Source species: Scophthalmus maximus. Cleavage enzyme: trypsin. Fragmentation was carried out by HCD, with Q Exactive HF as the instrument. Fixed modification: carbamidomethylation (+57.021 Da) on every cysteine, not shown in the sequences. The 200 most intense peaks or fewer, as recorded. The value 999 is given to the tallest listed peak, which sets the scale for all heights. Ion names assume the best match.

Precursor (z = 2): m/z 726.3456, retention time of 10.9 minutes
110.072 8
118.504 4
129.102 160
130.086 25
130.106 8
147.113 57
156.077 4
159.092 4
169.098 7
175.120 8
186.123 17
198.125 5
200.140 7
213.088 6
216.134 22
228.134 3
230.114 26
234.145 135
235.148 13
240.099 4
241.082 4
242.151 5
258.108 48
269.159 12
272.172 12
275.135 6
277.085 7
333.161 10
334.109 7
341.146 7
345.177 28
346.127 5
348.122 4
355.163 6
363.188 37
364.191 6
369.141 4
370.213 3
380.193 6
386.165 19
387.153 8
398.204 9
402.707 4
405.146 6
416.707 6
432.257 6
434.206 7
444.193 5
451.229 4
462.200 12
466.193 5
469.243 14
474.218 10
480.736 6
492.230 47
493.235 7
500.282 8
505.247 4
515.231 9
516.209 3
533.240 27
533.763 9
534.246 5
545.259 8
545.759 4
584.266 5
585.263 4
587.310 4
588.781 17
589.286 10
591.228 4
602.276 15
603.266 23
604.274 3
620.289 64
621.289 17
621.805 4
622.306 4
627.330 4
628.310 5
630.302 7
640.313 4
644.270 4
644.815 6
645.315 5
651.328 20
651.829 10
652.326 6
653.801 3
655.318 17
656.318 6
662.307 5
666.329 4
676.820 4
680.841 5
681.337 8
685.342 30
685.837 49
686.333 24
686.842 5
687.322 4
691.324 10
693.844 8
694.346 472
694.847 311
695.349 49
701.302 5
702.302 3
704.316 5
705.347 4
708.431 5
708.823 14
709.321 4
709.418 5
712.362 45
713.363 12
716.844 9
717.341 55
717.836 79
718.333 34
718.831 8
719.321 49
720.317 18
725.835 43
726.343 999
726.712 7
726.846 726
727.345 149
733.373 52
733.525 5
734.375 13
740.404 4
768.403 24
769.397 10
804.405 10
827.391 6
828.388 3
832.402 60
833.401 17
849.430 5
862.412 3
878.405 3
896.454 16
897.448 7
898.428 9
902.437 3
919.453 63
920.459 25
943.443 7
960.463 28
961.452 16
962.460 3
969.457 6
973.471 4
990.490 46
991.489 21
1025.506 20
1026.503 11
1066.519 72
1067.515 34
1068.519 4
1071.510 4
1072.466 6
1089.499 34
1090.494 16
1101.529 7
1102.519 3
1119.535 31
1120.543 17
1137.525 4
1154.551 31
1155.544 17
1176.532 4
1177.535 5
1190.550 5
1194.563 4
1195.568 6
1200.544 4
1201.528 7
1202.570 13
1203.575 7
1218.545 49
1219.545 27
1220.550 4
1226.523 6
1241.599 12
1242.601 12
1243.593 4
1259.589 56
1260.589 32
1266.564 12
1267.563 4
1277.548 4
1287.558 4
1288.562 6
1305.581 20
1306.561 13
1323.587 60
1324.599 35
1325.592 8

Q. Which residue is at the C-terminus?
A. It is lysine (K).

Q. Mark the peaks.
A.
* 147.113 = y1 +K
* 234.145 = y2 +S
* 363.188 = y3 +E
* 492.230 = y4 +E
* 620.289 = y5 +Q
* 733.373 = y6 +I
* 919.453 = y7 +W
* 990.490 = y8 +A
* 1119.535 = y9 +E
* 1266.564 = y10 +M[Oxidation]
* 1323.587 = y11 +G
* 186.123 = b2 +KG
* 333.161 = b3 +M[Oxidation]
* 462.200 = b4 +E
* 533.240 = b5 +A
* 719.321 = b6 +W
* 832.402 = b7 +I
* 416.707 = b7++
* 960.463 = b8 +Q
* 480.736 = b8++
* 1089.499 = b9 +E
* 545.259 = b9++
* 1218.545 = b10 +E
* 1305.581 = b11 +S
* 129.102 = y1-H2O
* 130.086 = y1-NH3
* 216.134 = y2-H2O
* 345.177 = y3-H2O
* 474.218 = y4-H2O
* 602.276 = y5-H2O
* 603.266 = y5-NH3
* 451.229 = y7-H2O++
* 973.471 = y8-NH3
* 1101.529 = y9-H2O
* 1202.570 = y10-CH4SO
* 1259.589 = y11-CH4SO
* 1306.561 = y11-NH3
* 169.098 = b2-NH3
* 269.159 = b3-CH4SO
* 398.204 = b4-CH4SO
* 444.193 = b4-H2O
* 469.243 = b5-CH4SO
* 515.231 = b5-H2O
* 516.209 = b5-NH3
* 655.318 = b6-CH4SO
* 701.302 = b6-H2O
* 768.403 = b7-CH4SO
* 943.443 = b8-NH3
* 1025.506 = b9-CH4SO
* 1154.551 = b10-CH4SO
* 1200.544 = b10-H2O
* 1201.528 = b10-NH3
* 1287.558 = b11-H2O
* 1288.562 = b11-NH3
* 434.206 = a4
* 505.247 = a5
* 691.324 = a6
* 804.405 = a7
* 1190.550 = a10
* 694.346 = parent-CH4SO++
* 717.341 = parent-H2O++
* 717.836 = parent-NH3++
* 726.343 = parent++
* 230.114 = internal QE-CO
* 240.099 = internal QE-H2O
* 242.151 = internal IQ
* 258.108 = internal QE
* 277.085 = internal M[Oxidation]E
* 334.109 = internal GM[Oxidation]E
* 346.127 = internal EES
* 348.122 = internal M[Oxidation]EA
* 369.141 = internal QEE-H2O
* 387.153 = internal QEE
* 405.146 = internal GM[Oxidation]EA
* 159.092 = W immonium
* 130.106 = y1-H2O M+1
* 235.148 = y2 M+1
* 364.191 = y3 M+1
* 493.235 = y4 M+1
* 534.246 = b5 M+1
* 545.759 = b9++ M+1
* 604.274 = y5-NH3 M+1
* 621.289 = y5 M+1
* 656.318 = b6-CH4SO M+1
* 694.847 = parent-CH4SO++ M+1
* 695.349 = parent-CH4SO++ M+2
* 702.302 = b6-H2O M+1
* 718.333 = parent-NH3++ M+1
* 718.831 = parent-NH3++ M+2
* 726.846 = parent++ M+1
* 727.345 = parent++ M+2
* 734.375 = y6 M+1
* 833.401 = b7 M+1
* 920.459 = y7 M+1
* 991.489 = y8 M+1
* 1026.503 = b9-CH4SO M+1
* 1090.494 = b9 M+1
* 1120.543 = y9 M+1
* 1155.544 = b10-CH4SO M+1
* 1203.575 = y10-CH4SO M+1
* 1219.545 = b10 M+1
* 1220.550 = b10 M+2
* 1260.589 = y11-CH4SO M+1
* 1267.563 = y10 M+1
* 1324.599 = y11 M+1
* 1325.592 = y11 M+2

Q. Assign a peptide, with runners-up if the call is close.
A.
* KGM[Oxidation]EAWIQEESK (confidence 99%)

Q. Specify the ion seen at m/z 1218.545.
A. What appears at m/z 1218.545 is b10, namely the first 10 residues (KGMEAWIQEE), charge 1+.